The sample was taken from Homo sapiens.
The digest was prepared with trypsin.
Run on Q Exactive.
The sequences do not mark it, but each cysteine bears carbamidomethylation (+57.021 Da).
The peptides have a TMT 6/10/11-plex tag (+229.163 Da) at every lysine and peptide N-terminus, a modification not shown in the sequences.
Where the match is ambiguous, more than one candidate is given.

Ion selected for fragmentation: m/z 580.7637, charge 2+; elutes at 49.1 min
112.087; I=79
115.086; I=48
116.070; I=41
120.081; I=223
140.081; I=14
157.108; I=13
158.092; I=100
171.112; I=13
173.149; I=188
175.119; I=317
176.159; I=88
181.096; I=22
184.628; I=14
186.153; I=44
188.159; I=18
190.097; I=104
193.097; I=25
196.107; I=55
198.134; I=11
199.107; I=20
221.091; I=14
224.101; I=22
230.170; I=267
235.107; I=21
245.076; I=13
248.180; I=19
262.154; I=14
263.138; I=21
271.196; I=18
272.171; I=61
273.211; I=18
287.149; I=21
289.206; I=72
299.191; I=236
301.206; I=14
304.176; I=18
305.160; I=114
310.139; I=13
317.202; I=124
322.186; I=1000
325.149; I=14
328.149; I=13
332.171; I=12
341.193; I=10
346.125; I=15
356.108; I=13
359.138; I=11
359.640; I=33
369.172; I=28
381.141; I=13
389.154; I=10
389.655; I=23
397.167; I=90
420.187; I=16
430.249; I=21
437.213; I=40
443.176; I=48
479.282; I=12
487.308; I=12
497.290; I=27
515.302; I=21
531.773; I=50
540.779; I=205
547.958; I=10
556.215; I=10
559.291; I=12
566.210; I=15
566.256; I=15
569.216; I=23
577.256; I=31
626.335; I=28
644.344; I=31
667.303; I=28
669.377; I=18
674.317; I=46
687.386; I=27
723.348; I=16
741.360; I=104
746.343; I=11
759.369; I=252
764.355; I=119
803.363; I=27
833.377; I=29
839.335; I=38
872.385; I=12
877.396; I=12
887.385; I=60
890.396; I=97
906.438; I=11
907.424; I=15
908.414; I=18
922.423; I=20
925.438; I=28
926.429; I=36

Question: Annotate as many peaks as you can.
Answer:
175.119: y1
322.186: y2
437.213: y3
566.256: y4
667.303: y5
764.355: y6
397.167: b1
839.335: b5
157.108: y1-H2O
158.092: y1-NH3
304.176: y2-H2O
305.160: y2-NH3
420.187: y3-NH3
325.149: y5-H2O++
746.343: y6-H2O
497.290: b3-H3PO4
577.256: b3-H2O
626.335: b4-H3PO4
741.360: b5-H3PO4
369.172: a1
531.773: p-H3PO4++
171.112: int. PT-CO
181.096: int. PT-H2O
199.107: int. PT
245.076: int. ED
310.139: int. PTE-H2O
328.149: int. PTE
346.125: int. TED
443.176: int. PTED
112.087: imm(R-NH3)
120.081: imm(F)
230.170: cleaved tag

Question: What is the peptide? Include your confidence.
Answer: S[+79.9663]PTEDFR - 99%

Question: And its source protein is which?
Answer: RNA-binding protein 12B (RBM12B, Q8IXT5), residues 638 to 644.